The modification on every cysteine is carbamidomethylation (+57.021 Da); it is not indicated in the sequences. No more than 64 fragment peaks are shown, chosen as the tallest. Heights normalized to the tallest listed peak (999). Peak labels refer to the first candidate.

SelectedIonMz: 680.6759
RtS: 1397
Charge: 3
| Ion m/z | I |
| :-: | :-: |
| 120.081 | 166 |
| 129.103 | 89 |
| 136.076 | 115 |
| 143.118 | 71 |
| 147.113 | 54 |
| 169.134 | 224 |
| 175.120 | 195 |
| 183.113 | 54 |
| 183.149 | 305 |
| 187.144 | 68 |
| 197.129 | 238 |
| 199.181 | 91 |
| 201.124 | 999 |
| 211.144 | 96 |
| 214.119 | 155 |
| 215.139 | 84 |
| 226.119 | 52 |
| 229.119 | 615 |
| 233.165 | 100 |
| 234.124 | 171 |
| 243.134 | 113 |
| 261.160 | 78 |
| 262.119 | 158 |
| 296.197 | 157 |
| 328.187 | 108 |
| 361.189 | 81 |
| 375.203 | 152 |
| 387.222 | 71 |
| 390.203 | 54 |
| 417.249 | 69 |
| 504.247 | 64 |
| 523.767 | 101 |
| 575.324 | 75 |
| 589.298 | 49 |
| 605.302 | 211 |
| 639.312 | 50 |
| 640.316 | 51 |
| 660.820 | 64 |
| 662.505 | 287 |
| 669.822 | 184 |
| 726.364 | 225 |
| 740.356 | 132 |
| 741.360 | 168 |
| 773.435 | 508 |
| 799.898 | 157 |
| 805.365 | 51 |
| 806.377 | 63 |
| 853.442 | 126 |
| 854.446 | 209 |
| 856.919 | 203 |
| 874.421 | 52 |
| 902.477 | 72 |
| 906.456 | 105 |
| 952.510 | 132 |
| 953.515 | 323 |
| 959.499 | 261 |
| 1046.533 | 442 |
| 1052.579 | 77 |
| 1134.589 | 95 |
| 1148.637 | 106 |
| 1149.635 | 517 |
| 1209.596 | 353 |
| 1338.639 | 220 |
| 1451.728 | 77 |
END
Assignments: 175.120: y1+ +R | 417.249: y3+ +LE | 773.435: y6+ +PMK | 387.222: y6++ | 902.477: y7+ +E | 959.499: y8+ +G | 1046.533: y9+ +S | 523.767: y9++ | 1209.596: y10+ +Y | 605.302: y10++ | 1338.639: y11+ +E | 669.822: y11++ | 1451.728: y12+ +L | 726.364: y12++ | 799.898: y13++ +F | 856.919: y14++ +N | 906.456: y15++ +V | 229.119: b2+ +DL | 328.187: b3+ +V | 589.298: b5+ +NF | 660.820: y11-H2O++ | 201.124: a2+ | 214.119: internal VN | 215.139: internal LE-CO | 233.165: internal FL-CO | 234.124: internal NF-CO | 243.134: internal LE | 261.160: internal FL | 262.119: internal NF | 361.189: internal VNF | 375.203: internal NFL | 390.203: internal FLE | 504.247: internal NFLE | 120.081: imm. F | 136.076: imm. Y
Potential peptides:
* DLVNFLEYSGEPMKLER: very high, 99%
Elemental formula: C91H142N22O29S
Calculated mass: 2039.0034 Da
Mass error: +1.2 ppm
Share of listed intensity explained: 63%
Bonds covered: 12 of 16
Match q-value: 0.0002
Organism: Vibrio cholerae
Residues the ladder does not order: D1-L2, P12-K14, L15-E16

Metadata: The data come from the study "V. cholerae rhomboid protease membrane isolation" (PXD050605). The sample comes from Vibrio cholerae O1 biovar El Tor str. N16961. Conditions of this sample: strain: N16961; material: membrane fraction; fraction: gel band 10. Proteins were cut into peptides with trypsin. These spectra were measured on Orbitrap Fusion Lumos.